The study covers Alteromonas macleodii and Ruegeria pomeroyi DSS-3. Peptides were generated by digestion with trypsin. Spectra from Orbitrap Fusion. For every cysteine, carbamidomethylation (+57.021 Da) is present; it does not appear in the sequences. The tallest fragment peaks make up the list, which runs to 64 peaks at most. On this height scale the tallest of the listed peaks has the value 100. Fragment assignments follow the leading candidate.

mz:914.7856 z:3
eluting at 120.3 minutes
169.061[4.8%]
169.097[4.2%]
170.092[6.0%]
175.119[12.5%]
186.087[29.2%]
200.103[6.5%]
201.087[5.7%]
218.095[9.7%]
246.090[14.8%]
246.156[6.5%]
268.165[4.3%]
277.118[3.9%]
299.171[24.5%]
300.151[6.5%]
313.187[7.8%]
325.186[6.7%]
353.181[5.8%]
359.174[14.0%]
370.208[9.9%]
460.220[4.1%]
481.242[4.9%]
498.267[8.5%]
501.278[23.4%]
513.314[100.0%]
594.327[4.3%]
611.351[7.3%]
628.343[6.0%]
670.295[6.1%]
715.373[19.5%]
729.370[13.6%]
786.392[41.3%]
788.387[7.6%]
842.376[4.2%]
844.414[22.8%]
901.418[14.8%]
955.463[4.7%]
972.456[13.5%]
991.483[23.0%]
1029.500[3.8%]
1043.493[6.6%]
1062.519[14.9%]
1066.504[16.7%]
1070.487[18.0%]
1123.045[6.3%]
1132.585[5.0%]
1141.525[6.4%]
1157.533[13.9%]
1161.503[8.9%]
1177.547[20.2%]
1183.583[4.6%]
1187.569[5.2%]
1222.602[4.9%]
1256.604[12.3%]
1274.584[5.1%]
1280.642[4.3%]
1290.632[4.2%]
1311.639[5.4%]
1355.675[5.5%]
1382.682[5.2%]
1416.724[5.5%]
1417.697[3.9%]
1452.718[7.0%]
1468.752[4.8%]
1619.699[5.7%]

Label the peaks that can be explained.
175.12 [y1 +R]; 246.16 [y2 +A]; 513.31 [y5 +PAV]; 628.34 [y6 +D]; 715.37 [y7 +S]; 844.41 [y8 +E]; 991.48 [y9 +F]; 1062.52 [y10 +A]; 1177.55 [y11 +D]; 1290.63 [y12 +I]; 1066.50 [y19^2]; 1123.05 [y20^2 +I]; 1222.60 [y22^2 +AQ]; 186.09 [b2 +AN]; 299.17 [b3 +L]; 370.21 [b4 +A]; 498.27 [b5 +Q]; 611.35 [b6 +I]; 1280.64 [b11]; 1452.72 [b13 +TA]; 169.06 [b2-NH3]; 353.18 [b4-NH3]; 481.24 [b5-NH3]; 594.33 [b6-NH3]; 169.10 [internal PA]; 200.10 [internal AQ]; 268.17 [internal PAV]; 277.12 [internal FE]; 313.19 [internal LAQ]; 670.30 [internal PDRWD]

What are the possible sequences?
ANLAQIPDRWDTAIDAFESDPAVAR 99%
Probably mixed in: NMITGAAQMDGAILVVNAADGPMPQTR, 3+, precursor 914.78. Ions: 246.09 [b2]; 359.17 [b3]; 460.22 [b4]; 501.28 [y4]; 729.37 [y6]; 786.39 [y7]; 901.42 [y8]; 972.46 [y9]; 1043.49 [y10]; 1157.53 [y11]; 1161.50 [b12]; 1256.60 [y12]; 1274.58 [b13]; 1355.68 [y13]; 1468.75 [y14]